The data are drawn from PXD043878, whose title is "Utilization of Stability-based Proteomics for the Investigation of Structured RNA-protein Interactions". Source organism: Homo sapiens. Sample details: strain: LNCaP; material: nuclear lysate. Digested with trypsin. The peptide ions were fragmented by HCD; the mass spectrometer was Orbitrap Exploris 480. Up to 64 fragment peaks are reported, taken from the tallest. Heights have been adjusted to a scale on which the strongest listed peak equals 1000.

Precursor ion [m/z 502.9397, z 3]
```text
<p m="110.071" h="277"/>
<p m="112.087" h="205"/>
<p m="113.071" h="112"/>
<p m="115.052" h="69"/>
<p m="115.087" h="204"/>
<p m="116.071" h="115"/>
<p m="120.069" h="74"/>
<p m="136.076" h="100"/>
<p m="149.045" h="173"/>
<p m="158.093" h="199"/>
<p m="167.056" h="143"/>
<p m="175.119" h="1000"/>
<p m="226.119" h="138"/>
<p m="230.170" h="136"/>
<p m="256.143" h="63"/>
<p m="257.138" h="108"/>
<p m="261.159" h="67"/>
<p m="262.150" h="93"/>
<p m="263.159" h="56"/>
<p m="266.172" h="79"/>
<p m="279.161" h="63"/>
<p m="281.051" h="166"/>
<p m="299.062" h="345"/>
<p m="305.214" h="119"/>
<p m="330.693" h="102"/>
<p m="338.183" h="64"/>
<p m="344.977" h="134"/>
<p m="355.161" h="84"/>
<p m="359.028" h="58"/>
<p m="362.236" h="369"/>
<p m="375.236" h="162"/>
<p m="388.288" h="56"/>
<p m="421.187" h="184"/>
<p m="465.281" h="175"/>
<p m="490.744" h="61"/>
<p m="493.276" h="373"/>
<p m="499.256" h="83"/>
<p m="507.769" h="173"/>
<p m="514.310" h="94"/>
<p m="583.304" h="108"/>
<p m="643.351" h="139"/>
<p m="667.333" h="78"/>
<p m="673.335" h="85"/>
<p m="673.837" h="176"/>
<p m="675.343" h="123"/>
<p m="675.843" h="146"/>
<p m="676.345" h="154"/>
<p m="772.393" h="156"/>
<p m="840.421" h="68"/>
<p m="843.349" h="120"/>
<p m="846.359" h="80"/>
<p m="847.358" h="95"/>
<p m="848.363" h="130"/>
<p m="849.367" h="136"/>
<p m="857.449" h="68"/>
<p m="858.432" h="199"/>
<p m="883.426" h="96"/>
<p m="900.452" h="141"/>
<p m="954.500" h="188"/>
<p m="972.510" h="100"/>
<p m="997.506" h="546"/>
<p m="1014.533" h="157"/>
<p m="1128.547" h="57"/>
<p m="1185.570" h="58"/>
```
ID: (+304.21)-GMPQEERLSR - 99%
Calculated mass: 1505.7945 Da
Error: +1.8 ppm
Explained intensity: 48%
Bonds covered: 7 of 9
Measured neutral mass: 1505.797 Da
Residues whose order the peaks leave open: P3-E5
Annotated peaks:
ion	m/z
R-NH3 immonium	112.087
y1-NH3	158.093
y1	175.119
int(PQ)	226.119
y2	262.150
y4++	266.172
tag ion	305.214
y5++	330.693
int(PQE)	355.161
b1	362.236
y3	375.236
a2	465.281
b2	493.276
y8-NH3++	499.256
y8++	507.769
y4-NH3	514.310
y5-NH3	643.351
y6-NH3	772.393
y7-NH3	900.452
y8-NH3	997.506
y8	1014.533
y9-NH3	1128.547